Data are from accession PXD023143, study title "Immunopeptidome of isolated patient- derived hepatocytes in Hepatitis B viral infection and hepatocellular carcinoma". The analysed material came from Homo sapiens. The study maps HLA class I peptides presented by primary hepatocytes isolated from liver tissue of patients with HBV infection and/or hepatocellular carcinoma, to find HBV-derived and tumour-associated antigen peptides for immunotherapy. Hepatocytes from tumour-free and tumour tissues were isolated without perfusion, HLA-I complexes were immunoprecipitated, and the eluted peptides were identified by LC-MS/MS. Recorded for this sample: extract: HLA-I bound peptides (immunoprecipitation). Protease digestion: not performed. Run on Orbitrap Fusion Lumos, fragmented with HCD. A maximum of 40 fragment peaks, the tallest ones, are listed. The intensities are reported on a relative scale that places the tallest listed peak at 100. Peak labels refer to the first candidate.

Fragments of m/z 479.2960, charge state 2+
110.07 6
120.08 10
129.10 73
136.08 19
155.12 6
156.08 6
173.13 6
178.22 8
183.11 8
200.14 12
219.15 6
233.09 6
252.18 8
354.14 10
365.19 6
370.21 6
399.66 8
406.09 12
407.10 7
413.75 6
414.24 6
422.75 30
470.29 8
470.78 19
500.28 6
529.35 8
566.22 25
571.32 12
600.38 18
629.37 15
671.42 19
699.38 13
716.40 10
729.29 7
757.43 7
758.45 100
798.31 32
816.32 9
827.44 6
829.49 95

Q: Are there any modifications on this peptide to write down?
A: No, none to report.

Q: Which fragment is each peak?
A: 183.11 is b2-NH3, 200.14 is b2, 413.75 is b8 2+, 470.29 is prec-H2O 2+, 470.78 is prec-NH3 2+, 529.35 is y4, 600.38 is y5, 671.42 is y6, 758.45 is y7, 829.49 is y8

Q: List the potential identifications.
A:
1) KASAAQLRI [0.98]

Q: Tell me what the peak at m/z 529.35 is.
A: mz=529.35; ion=y4; description=the last 4 residues (QLRI), charge 1+